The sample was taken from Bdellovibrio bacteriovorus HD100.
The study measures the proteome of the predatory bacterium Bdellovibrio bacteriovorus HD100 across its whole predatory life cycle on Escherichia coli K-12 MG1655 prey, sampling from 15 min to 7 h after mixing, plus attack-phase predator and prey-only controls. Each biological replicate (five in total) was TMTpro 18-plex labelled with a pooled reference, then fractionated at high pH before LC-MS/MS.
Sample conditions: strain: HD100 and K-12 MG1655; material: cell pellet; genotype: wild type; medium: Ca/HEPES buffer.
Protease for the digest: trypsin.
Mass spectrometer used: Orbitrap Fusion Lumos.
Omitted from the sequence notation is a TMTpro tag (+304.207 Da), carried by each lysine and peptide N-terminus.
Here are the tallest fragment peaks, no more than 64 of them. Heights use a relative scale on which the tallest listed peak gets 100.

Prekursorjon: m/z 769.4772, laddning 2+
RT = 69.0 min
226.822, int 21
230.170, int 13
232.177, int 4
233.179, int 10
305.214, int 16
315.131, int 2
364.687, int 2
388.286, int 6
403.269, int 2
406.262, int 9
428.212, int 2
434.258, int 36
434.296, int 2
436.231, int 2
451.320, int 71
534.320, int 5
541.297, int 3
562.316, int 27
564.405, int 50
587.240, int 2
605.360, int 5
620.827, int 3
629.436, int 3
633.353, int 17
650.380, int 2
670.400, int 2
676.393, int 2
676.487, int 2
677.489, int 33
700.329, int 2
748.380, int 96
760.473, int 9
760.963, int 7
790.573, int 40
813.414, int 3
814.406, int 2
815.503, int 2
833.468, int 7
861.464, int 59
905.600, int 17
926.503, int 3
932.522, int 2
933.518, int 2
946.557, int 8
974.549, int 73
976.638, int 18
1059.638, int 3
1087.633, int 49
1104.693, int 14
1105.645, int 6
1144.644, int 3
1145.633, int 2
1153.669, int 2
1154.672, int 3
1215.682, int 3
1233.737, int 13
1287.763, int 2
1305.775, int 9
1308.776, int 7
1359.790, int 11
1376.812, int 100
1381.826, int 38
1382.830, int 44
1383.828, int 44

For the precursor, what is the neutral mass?
(m/z − 1.00728) × 2 = 1536.940 Da.

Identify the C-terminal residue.
Lysine, i.e. K.

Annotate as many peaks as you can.
451.32 y1 +K
564.41 y2 +L
677.49 y3 +L
790.57 y4 +L
905.60 y5 +D
976.64 y6 +A
1104.69 y7 +Q
434.26 b1 +E
562.32 b2 +Q
633.35 b3 +A
748.38 b4 +D
861.46 b5 +L
974.55 b6 +L
1087.63 b7 +L
434.30 y1-NH3
406.26 a1
534.32 a2
605.36 a3
833.47 a5
946.56 a6
1059.64 a7
760.47 p-H2O++
760.96 p-NH3++
315.13 int. QAD
428.21 int. QADL
305.21 tag ion

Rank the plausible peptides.
EQADLLLK
Confidence in the match: confident

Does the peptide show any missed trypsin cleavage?
No missed cleavages.

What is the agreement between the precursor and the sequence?
From the calculated m/z, 769.4759, an error of +1.7 ppm follows.

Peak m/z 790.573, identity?
m/z 790.573 is y4: the last 4 residues (LLLK), charge 1+.

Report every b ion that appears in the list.
b1, b2, b3, b4, b5, b6 and b7.